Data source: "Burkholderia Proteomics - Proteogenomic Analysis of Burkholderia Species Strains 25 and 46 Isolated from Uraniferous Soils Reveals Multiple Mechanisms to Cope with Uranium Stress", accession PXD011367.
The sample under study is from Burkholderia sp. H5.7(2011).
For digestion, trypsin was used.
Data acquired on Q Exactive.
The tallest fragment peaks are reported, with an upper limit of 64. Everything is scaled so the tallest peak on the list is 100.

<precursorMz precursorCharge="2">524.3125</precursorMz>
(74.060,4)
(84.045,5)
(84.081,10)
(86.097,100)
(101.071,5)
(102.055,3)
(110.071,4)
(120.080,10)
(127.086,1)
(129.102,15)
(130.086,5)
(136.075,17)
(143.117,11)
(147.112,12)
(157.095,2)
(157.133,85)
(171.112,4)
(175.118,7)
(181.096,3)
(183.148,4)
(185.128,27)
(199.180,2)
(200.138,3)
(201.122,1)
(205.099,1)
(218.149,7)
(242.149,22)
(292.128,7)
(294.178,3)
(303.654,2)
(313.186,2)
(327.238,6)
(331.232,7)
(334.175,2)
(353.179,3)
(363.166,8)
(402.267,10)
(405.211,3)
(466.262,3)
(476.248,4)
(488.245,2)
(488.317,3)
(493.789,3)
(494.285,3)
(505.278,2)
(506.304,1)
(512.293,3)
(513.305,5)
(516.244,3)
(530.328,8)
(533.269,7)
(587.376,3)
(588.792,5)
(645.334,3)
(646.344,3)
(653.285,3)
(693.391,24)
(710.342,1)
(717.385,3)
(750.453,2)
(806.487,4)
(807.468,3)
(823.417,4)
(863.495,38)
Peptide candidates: {"ALGLYQALAK": "99%"}
Monoisotopic mass: 1046.6124 Da; Intensity explained: 79%; Bond coverage: 8 of 9; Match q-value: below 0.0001; Residues whose order the peaks leave open: A1-L2
Matched peaks: 84.05: immonium Q-NH3, 84.08: immonium K-NH3, 86.10: immonium L/I, 101.07: immonium Q, 129.10: y1-H2O, 130.09: y1-NH3, 136.08: immonium Y, 143.12: int(LG-CO), 147.11: y1, 157.13: a2, 171.11: int(LG), 185.13: b2, 200.14: y2-H2O, 201.12: y2-NH3, 218.15: y2, 242.15: b3, 292.13: int(YQ), 313.19: int(QAL), 331.23: y3, 334.18: int(GLY), 363.17: int(YQA), 402.27: y4, 405.21: int(LYQ), 476.25: int(LYQA), 513.31: y5-NH3, 530.33: y5, 693.39: y6, 717.39: b7, 863.50: y8